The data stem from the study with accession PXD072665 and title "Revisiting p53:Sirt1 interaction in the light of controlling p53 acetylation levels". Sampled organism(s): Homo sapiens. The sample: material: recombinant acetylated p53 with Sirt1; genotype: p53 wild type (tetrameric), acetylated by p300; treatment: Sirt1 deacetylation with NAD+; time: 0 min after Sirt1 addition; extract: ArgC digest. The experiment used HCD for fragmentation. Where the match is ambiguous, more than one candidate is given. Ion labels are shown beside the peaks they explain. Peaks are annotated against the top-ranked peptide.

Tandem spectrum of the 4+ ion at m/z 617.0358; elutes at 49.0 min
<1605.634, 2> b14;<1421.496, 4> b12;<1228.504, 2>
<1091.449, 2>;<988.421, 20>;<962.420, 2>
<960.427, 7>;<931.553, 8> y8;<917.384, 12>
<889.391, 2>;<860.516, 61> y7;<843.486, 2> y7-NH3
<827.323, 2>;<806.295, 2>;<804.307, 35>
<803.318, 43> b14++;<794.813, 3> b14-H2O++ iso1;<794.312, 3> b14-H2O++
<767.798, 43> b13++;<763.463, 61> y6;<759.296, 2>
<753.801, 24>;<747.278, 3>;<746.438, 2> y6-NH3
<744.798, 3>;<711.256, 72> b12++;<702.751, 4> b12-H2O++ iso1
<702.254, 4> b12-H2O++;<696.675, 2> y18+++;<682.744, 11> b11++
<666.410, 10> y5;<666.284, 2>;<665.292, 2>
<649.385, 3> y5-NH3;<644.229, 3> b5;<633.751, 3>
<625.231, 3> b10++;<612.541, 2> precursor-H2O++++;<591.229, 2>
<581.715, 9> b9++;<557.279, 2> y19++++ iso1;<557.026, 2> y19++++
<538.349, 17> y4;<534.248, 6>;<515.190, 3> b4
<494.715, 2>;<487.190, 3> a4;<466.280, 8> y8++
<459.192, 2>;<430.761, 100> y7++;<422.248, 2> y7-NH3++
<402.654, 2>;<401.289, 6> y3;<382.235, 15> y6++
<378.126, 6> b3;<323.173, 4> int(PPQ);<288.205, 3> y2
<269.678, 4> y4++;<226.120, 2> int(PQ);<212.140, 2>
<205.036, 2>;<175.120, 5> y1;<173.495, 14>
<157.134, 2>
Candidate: C[+39.9949]PHHERC[+57.0215]SDSDGLAPPQHLIR
How sure: 0.70